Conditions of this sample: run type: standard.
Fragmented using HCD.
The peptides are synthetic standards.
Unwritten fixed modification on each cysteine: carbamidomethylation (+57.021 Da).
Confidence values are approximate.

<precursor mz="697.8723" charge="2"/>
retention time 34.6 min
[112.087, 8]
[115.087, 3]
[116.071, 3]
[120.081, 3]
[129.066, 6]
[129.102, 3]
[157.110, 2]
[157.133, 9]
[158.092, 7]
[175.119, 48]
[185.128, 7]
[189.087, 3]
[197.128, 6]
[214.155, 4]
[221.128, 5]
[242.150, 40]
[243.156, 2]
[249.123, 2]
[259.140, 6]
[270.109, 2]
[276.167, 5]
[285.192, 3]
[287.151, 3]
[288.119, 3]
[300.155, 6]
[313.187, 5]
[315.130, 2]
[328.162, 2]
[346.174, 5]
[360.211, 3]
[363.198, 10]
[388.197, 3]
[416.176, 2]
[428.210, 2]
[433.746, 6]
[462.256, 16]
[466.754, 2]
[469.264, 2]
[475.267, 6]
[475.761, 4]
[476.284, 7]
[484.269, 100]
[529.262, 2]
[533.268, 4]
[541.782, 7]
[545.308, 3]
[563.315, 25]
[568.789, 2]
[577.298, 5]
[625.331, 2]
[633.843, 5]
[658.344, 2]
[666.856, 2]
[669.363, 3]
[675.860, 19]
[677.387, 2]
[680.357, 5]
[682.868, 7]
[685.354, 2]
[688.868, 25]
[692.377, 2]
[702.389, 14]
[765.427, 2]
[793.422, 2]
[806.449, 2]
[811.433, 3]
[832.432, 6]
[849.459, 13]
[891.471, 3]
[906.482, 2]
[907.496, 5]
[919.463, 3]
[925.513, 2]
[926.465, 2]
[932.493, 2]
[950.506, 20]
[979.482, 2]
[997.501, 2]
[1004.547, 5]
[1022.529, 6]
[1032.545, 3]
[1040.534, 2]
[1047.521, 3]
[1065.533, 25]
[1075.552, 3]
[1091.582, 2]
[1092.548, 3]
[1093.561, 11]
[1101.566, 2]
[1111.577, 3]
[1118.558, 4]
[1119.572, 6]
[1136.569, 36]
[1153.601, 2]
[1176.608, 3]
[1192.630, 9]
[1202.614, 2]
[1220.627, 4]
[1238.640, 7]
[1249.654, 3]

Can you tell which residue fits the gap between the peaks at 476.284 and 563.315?
Difference 87.031, in line with serine (S) (residue mass 87.032).

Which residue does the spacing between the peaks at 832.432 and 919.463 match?
The gap comes to 87.031. The residue that fits is serine (S), residue mass 87.032.

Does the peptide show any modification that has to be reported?
No modifications to list.

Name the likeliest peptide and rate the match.
GAIADTFRSISTR
Posterior probability: 99%

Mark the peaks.
175.12 y1 +R, 276.17 y2 +T, 363.20 y3 +S, 476.28 y4 +I, 563.32 y5 +S, 360.21 y6++ +R, 433.75 y7++ +F, 484.27 y8++ +T, 541.78 y9++ +D, 1153.60 y10 +A, 577.30 y10++, 633.84 y11++ +I, 669.36 y12++ +A, 129.07 b2 +GA, 242.15 b3 +I, 313.19 b4 +A, 428.21 b5 +D, 529.26 b6 +T, 832.43 b8 +FR, 919.46 b9 +S, 1032.55 b10 +I, 1119.57 b11 +S, 1220.63 b12 +T, 158.09 y1-NH3, 259.14 y2-NH3, 346.17 y3-NH3, 545.31 y5-H2O, 702.39 y6-NH3, 849.46 y7-NH3, 950.51 y8-NH3, 475.27 y8-H2O++, 475.76 y8-NH3++, 1065.53 y9-NH3, 533.27 y9-NH3++, 1136.57 y10-NH3, 568.79 y10-NH3++, 1249.65 y11-NH3, 625.33 y11-NH3++, 1101.57 b11-H2O, 1202.61 b12-H2O, 214.16 a3, 285.19 a4, 891.47 a9, 1004.55 a10, 1091.58 a11, 1192.63 a12, 688.87 parent-H2O++, 157.13 internal AI-CO, 185.13 internal AI, 189.09 internal ST, 221.13 internal TF-CO, 249.12 internal TF, 270.11 internal ADT-H2O, 288.12 internal ADT, 300.16 internal IAD, 112.09 Imm-R-NH3, 120.08 Imm-F

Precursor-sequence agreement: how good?
The m/z should be 697.8730 in theory, so the error is -1.0 ppm.